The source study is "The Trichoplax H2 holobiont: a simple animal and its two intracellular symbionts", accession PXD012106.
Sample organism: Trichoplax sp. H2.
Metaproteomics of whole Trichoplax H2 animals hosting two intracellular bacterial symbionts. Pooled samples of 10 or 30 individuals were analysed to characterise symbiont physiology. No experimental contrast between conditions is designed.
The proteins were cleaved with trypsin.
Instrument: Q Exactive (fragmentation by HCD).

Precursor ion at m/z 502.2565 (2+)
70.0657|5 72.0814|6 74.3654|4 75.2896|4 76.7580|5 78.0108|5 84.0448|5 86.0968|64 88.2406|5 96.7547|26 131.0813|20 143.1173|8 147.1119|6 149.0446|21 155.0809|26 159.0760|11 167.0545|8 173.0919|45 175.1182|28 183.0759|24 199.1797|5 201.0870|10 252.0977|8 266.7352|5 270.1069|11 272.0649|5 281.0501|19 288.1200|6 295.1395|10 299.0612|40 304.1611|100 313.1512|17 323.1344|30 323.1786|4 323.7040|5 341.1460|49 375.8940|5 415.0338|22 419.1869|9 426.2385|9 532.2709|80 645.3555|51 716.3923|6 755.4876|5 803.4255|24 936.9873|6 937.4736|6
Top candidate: EASAIIDER - 99%
PTMs: none
Theoretical neutral mass: 1002.4982 Da
Precursor error: +0.3 ppm
Protein match: Lipoxygenase domain-containing protein (TRIADDRAFT_63720, B3RR87)
Residues: 630-638
Peak annotations: E-H2O immonium at 84.0448 | L/I immonium at 86.0968 | int(AS-CO) at 131.0813 | int(AS) at 159.0760 | a2 at 173.0919 | y1 at 175.1182 | b2-H2O at 183.0759 | b2 at 201.0870 | b3-H2O at 270.1069 | b3 at 288.1200 | y2 at 304.1611 | y5++ at 323.1786 | b4-H2O at 341.1460 | y3 at 419.1869 | y4 at 532.2709 | y5 at 645.3555 | y6 at 716.3923 | y7 at 803.4255